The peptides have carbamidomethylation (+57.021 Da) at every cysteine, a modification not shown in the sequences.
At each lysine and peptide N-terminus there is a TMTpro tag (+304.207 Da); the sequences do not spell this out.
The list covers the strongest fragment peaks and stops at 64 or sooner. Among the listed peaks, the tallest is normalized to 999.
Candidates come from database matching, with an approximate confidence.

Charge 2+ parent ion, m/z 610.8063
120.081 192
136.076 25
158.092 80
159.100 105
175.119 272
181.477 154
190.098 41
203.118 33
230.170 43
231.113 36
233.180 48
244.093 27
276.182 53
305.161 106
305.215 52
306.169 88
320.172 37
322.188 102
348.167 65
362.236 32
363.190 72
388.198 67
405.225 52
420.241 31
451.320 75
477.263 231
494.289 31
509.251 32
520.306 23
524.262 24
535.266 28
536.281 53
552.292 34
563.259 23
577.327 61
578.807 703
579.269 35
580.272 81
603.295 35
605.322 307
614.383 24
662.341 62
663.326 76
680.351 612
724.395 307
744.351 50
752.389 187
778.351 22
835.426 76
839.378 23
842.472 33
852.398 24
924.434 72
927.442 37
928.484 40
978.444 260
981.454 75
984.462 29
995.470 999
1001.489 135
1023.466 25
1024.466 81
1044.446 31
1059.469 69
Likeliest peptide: GDQFM[Oxidation]FR
ID confidence: very strong
Modifications: oxidation on M5
Elemental formula: C48[13C]7H82N12[15N]2O15S
Calculated monoisotopic mass: 1219.5980 Da
Error: +0.0 ppm
Intensity explained: 50%
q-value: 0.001
Ions assigned: 578.807 -> p-CH4SO 2+ | 680.351 -> y5-CH4SO | 605.322 -> b3 | 724.395 -> a4 | 175.119 -> y1 | 477.263 -> b2 | 120.081 -> imm F | 752.389 -> b4 | 305.161 -> y2-NH3 | 322.188 -> y2 | 158.092 -> y1-NH3 | 835.426 -> b5-CH4SO | 577.327 -> a3 | 405.225 -> y3-CH4SO | 305.215 -> whole tag | 744.351 -> y5 | 552.292 -> y4-CH4SO | 362.236 -> b1

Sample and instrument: The study's record names Homo sapiens and Mus musculus. Recorded for this sample: run type: fraction series; material: hippocampus; tmt channels: wild type and Crbn knockout mice (4 each); fraction: 10. Proteolysis: trypsin. These are HCD spectra acquired on Orbitrap Eclipse.